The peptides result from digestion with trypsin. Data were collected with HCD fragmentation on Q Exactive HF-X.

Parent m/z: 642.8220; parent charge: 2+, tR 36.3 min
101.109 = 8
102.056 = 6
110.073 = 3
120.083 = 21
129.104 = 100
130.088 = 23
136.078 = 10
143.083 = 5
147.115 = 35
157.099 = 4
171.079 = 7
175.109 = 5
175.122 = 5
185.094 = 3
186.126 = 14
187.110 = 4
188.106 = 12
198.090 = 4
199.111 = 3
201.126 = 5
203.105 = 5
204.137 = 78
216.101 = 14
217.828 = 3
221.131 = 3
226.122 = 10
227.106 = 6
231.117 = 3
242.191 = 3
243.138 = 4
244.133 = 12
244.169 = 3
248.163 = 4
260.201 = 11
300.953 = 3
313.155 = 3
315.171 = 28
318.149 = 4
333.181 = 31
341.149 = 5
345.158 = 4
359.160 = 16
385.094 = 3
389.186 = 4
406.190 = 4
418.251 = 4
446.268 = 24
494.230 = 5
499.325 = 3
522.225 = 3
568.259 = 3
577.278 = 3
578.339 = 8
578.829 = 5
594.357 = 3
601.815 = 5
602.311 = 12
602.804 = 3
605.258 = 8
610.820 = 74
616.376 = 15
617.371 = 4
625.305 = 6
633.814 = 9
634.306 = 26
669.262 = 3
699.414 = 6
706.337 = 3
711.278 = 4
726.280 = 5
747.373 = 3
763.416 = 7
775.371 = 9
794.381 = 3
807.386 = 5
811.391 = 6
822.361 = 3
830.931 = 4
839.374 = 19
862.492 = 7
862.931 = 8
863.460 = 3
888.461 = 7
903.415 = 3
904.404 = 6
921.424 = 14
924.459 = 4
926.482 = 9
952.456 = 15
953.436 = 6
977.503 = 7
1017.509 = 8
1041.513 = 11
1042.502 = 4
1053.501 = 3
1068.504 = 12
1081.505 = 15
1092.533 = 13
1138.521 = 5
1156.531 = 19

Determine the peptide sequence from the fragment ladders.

The precursor appears at m/z 642.8220 with charge 2+; its neutral mass is 1283.629 Da.

Reading from the C-terminal end, the y series starts at water plus a proton (19.018):
y1 147.115: +128.097 = K
y2 204.137: +57.022 = G
y3 333.181: +129.044 = E
y4 446.268: +113.087 = L/I
y6 616.376: +170.108 = possibly A + V, or G + L/I (order not shown)
y7 763.416: +147.040 = M(+15.99)
y8 926.482: +163.066 = Y
y9 1041.513: +115.031 = D
y10 1156.531: +115.018 = D
Gap from the last y ion to MH+: 128.11 = K

The b-ion series, read from the N-terminus, with a start of 1.007 (one proton):
b2 244.133: +243.126 = possibly D + K, or R + S (order not shown)
b3 359.160: +115.027 = D
b4 522.225: +163.065 = Y
b5 669.262: +147.037 = M(+15.99)
b6 726.280: +57.018 = G
b7 839.374: +113.094 = L/I
b8 952.456: +113.082 = L/I
b9 1081.505: +129.049 = E
b10 1138.521: +57.016 = G
(MH+ - H2O) less the final b ion: 128.11 = K

The assignment is KDDYM[+15.9949]GIIEGK, and calculation gives its mass as 1283.607 Da. The steps do not tell L from I, so the letters chosen there are not shown by the ladders.

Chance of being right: 0.99
Peak labels: 101.11 (a1), 102.06 (imm E), 129.10 (y1-H2O), 130.09 (y1-NH3), 136.08 (imm Y), 147.12 (y1), 186.13 (y2-H2O), 187.11 (y2-NH3), 204.14 (y2), 226.12 (b2-H2O), 227.11 (b2-NH3), 243.14 (int. IE), 244.13 (b2), 315.17 (y3-H2O), 333.18 (y3), 341.15 (b3-H2O), 359.16 (b3), 446.27 (y4), 494.23 (a4), 522.23 (b4), 610.82 (prec-CH4SO++), 616.38 (y6), 633.81 (prec-H2O++), 634.31 (prec-NH3++), 669.26 (b5), 699.41 (y7-CH4SO), 726.28 (b6), 763.42 (y7), 775.37 (b7-CH4SO), 839.37 (b7), 888.46 (b8-CH4SO), 924.46 (a8), 926.48 (y8), 952.46 (b8), 977.50 (y9-CH4SO), 1017.51 (b9-CH4SO), 1041.51 (y9), 1053.50 (a9), 1081.51 (b9), 1092.53 (y10-CH4SO), 1138.52 (b10), 1156.53 (y10)